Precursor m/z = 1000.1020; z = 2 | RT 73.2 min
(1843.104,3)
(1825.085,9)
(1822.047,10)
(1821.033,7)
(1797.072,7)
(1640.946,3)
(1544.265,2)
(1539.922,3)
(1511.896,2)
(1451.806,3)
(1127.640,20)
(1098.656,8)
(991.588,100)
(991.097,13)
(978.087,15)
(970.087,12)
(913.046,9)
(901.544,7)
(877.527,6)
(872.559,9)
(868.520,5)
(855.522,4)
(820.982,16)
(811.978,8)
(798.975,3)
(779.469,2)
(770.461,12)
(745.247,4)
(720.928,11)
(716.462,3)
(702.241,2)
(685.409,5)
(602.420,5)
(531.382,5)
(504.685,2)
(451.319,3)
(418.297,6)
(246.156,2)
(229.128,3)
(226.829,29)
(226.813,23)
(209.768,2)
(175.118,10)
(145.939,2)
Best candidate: (+304.21)-LLANRPESALAVTLAR (prob. 99%)
Molecular formula: C82[13C]7H156N24[15N]2O25 | Calculated mass: 1998.1910 Da | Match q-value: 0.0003 | Precursor neutral mass: 1998.189 Da | Residues whose order the peaks leave open: P6-E7, S8-L10
Marked peaks: 175.118 = y1; 229.128 = y2-NH3; 246.156 = y2; 418.297 = b1; 531.382 = b2; 602.420 = b3; 685.409 = b10 2+; 716.462 = b4; 720.928 = b11 2+; 770.461 = b12 2+; 811.978 = b13-H2O 2+; 820.982 = b13 2+; 868.520 = b14-H2O 2+; 872.559 = b5; 877.527 = b14 2+; 901.544 = y9; 913.046 = b15 2+; 991.097 = parent-H2O 2+; 991.588 = parent-NH3 2+; 1098.656 = b7; 1127.640 = y11; 1451.806 = y14-NH3; 1539.922 = b12; 1825.085 = b15

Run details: The proteins were cleaved with trypsin. The instrument was Orbitrap Fusion Lumos.